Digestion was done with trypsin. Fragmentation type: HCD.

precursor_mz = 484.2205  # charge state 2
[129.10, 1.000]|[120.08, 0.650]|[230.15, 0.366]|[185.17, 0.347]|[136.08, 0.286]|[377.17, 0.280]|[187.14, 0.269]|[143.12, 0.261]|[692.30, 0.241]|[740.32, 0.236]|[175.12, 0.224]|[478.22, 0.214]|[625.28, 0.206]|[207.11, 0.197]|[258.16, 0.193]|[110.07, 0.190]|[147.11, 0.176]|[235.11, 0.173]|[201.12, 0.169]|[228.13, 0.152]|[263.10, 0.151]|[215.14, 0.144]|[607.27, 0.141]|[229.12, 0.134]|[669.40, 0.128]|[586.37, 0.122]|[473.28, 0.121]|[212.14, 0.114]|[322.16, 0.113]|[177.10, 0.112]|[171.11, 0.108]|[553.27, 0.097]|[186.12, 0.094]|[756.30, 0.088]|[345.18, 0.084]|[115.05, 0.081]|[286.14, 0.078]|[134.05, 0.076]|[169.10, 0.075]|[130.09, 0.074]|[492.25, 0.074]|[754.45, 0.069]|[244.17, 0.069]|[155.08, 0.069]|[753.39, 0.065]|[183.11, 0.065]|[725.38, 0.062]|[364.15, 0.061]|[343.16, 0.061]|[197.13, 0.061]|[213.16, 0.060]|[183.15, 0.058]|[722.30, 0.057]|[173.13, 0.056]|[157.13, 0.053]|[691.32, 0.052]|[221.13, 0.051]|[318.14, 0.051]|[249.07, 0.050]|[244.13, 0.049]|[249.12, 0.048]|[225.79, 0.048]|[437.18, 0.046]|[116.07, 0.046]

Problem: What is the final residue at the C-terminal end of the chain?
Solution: D (aspartate).

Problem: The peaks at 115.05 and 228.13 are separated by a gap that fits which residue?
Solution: Measured gap 113.08 versus residue mass 113.08: a match to leucine or isoleucine (L/I).

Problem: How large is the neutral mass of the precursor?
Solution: From (m/z − 1.00728) × 2 we get 966.426 Da.

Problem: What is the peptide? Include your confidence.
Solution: GGLDFTKDD
Probability: 0.99
Other candidates: none

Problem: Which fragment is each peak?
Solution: b2 115.05, immonium F 120.08, y1 134.05, b3 228.13, y2 249.07, b4 343.16, int. TKD 345.18, int. DFT 364.15, y3 377.17, y4 478.22, int. DFTK 492.25, y5-H2O 607.27, y5 625.28, y6-H2O 722.30, y6 740.32

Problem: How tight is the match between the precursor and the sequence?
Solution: Against the calculated m/z of 484.2220, the error is -3.1 ppm.

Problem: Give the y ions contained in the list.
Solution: y1, y2, y3, y4, y5 and y6.

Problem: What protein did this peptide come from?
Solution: Ribulose bisphosphate carboxylase large chain (rbcL, P11383), residues 195 to 203 (not unique: other genes encoding it, 5).

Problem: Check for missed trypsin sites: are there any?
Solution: Yes, 1: after K7.